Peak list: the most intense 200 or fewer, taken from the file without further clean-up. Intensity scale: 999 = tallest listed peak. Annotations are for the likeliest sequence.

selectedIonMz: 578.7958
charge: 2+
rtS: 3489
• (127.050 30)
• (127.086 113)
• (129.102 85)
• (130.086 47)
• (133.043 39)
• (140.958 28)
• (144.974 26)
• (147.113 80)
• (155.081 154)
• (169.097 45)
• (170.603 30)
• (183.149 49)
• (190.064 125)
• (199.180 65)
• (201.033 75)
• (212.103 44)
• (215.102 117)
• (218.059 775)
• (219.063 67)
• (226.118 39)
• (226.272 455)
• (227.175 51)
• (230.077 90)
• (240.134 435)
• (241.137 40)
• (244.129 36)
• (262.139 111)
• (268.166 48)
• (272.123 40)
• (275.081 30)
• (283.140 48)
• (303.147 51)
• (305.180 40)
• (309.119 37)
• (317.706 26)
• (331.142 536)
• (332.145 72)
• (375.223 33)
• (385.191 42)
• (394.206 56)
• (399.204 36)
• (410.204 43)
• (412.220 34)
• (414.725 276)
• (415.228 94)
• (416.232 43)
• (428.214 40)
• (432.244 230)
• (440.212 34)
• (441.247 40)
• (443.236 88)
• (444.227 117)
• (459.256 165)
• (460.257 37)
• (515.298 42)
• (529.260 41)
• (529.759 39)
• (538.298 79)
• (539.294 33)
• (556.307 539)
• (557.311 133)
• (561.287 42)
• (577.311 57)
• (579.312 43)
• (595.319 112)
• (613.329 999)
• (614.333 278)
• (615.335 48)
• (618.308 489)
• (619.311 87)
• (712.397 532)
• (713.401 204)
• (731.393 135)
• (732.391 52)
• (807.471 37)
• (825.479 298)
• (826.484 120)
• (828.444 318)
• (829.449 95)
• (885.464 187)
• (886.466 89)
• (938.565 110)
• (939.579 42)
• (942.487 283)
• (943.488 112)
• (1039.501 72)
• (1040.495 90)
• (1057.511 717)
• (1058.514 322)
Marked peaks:
- y(1)-H2O+, 129.102
- y(1)-NH3+, 130.086
- y(1)+, 147.113
- int. GGP, 212.103
- b(2)+, 215.102
- int. N[Deamidated]GG, 230.077
- a(3)+, 244.129
- y(2)+, 262.139
- int. GPL, 268.166
- b(3)+, 272.123
- y(3)+, 375.223
- y(8)++, 414.725
- y(8)++ isotope, 415.228
- y(4)+, 432.244
- y(9)++, 443.236
- y(11)++, 529.260
- y(11)++ isotope, 529.759
- y(5)+, 561.287
- y(6)+, 618.308
- y(6)+ isotope, 619.311
- y(7)+, 731.393
- y(7)+ isotope, 732.391
- y(8)+, 828.444
- y(8)+ isotope, 829.449
- y(9)+, 885.464
- y(9)+ isotope, 886.466
- y(10)+, 942.487
- y(10)+ isotope, 943.488
- y(11)-H2O+, 1039.501
- y(11)-NH3+, 1040.495
- y(11)+, 1057.511
- y(11)+ isotope, 1058.514
Peptide matches:
- VN[Deamidated]GGPLGEGLDK [firm]
Formula: C49H81N13O19 | Monoisotopic mass: 1155.5772 Da | Precursor error: -0.1 ppm | Intensity explained: 37% | Cleavages seen: 11 of 11 | Protein: Chlorophyll a-b binding protein, chloroplastic (LhcII-4, Q93VE0) | Organism: Chlamydomonas reinhardtii | Observed mass: 1155.577 Da | Order not shown by the fragments: none

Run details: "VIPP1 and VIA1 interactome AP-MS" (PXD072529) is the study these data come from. Species listed for the study: Synechocystis sp. PCC 6803 and Chlamydomonas reinhardtii. The study identifies interaction partners of the chloroplast protein VIA1 and the thylakoid remodelling factor VIPP1, using FLAG and anti-VIPP1 co-immunoprecipitation with mass spectrometry in Chlamydomonas reinhardtii under standard and high light, in wild type and via1 backgrounds, with bead-only or untagged controls. A FLAG IP of a tagged VIA1 ortholog in Synechocystis sp. PCC 6803 tests conservation. Sample details: extract: co-immunoprecipitation eluate, in-gel trypsin digest. Enzymatic digestion was performed using trypsin. The data were collected using HCD fragmentation.